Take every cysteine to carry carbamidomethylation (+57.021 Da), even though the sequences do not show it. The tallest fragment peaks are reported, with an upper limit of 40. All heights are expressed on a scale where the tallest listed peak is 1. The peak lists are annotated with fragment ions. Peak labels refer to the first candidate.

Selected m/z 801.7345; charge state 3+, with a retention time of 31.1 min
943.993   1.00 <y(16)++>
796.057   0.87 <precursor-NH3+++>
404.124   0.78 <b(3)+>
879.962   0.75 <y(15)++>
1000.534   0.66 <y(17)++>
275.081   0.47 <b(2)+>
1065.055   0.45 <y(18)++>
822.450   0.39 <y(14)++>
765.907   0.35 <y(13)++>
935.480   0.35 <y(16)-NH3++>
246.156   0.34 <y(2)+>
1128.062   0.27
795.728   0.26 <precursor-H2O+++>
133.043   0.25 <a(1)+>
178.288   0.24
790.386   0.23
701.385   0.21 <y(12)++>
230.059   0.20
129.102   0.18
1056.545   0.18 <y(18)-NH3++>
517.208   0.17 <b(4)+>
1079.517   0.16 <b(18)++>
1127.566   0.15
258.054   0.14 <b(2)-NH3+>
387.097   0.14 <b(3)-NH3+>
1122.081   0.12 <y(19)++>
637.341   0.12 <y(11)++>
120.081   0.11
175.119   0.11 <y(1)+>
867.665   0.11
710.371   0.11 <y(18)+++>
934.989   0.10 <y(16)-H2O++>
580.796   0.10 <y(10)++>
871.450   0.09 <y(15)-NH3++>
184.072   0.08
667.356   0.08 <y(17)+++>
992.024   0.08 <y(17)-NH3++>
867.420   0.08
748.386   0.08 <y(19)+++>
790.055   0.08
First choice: CNELQDIEKIMAQIERGEAR
Confidence: highly likely, 90%
Modifications: only the fixed ones; Elemental formula: C98H167N31O35S2; Theoretical neutral mass: 2402.1682 Da; Bonds covered: 12 of 19; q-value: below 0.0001; Order not shown by the fragments: M11-E18

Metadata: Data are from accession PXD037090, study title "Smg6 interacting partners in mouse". Sample origin: Mus musculus. Recorded for this sample: material: chromatoid body from testis; genotype: control (Smg6 floxed, Ngn3-Cre negative); extract: DDX4 immunoprecipitation (chromatoid body isolation). The digesting enzyme was trypsin. These are HCD spectra acquired on LTQ Orbitrap Elite.